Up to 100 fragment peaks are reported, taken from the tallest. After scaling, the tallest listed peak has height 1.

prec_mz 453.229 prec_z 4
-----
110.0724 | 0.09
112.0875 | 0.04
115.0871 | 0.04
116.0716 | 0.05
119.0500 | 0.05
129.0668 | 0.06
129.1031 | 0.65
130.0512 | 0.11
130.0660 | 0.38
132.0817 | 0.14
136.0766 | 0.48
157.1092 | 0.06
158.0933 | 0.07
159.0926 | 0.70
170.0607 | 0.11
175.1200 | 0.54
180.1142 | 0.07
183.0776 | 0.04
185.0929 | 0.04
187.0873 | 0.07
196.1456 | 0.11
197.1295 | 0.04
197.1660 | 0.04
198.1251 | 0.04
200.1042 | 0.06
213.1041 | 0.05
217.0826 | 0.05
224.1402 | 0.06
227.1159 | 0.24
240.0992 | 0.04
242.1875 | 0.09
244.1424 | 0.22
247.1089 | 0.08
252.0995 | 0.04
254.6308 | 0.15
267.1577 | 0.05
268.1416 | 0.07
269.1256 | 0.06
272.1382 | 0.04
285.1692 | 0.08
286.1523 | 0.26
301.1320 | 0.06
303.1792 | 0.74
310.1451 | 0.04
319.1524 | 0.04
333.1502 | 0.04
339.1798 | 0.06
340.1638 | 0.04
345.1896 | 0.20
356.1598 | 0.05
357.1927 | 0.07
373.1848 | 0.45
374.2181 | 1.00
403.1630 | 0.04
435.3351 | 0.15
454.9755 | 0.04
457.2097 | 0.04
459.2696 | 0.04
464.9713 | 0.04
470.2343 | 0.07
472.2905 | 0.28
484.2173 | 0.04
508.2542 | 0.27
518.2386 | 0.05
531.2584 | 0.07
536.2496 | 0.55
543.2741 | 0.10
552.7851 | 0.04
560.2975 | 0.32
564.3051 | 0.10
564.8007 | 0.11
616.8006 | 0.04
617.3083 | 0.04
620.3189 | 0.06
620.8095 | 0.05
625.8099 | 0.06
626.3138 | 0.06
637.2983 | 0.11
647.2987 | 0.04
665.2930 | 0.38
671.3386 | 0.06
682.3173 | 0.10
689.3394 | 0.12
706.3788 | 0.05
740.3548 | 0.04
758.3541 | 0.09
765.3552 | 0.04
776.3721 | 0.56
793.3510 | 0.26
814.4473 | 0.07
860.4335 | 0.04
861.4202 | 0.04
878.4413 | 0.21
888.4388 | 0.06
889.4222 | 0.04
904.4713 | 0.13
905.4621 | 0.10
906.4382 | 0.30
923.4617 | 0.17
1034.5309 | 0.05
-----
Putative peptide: SREYEQLKSEWAQR
Match confidence: 99%
Elemental formula: C78H120N24O26
Bonds covered: 12 of 13
Protein match: TBC1 domain family member 25 (TBC1D25, Q3MII6)
Residues: 262-275
Observed mass: 1808.887 Da
Stretches of unproven order: S1-R2
Ions assigned: y3 (374.2181) | y2 (303.1792) | W immonium (159.0926) | y6 (776.3721) | b4 (536.2496) | y1 (175.1200) | Y immonium (136.0766) | b3 (373.1848) | b5 (665.2930) | y4 (560.2975) | b7 (906.4382) | a4 (508.2542) | b6 (793.3510) | y2-NH3 (286.1523) | b2-NH3 (227.1159) | b2 (244.1424) | a7 (878.4413) | a3 (345.1896) | y7 (904.4713) | y5 (689.3394) | a5 (637.2983) | y9-NH3(2+) (564.8007) | y9-H2O(2+) (564.3051) | y4-NH3 (543.2741) | int. LK (242.1875) | y2-H2O (285.1692) | int. KSEW (531.2584) | y3-NH3 (357.1927) | y1-NH3 (158.0933) | b10(2+) M+1 (626.3138) | b10(2+) (625.8099) | int. AQ (200.1042) | y1-H2O (157.1092) | b4-H2O (518.2386) | b3-NH3 (356.1598) | int. SE (217.0826) | b8 (1034.5309) | y4-NH3(2+) (272.1382) | a6 (765.3552) | int. SEW (403.1630) | b5(2+) (333.1502) | R-NH3 immonium (112.0875) | b10-H2O(2+) (616.8006)

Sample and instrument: The analysed material came from Homo sapiens. Peptides were generated by digestion with trypsin. Tandem mass spectra were obtained by HCD.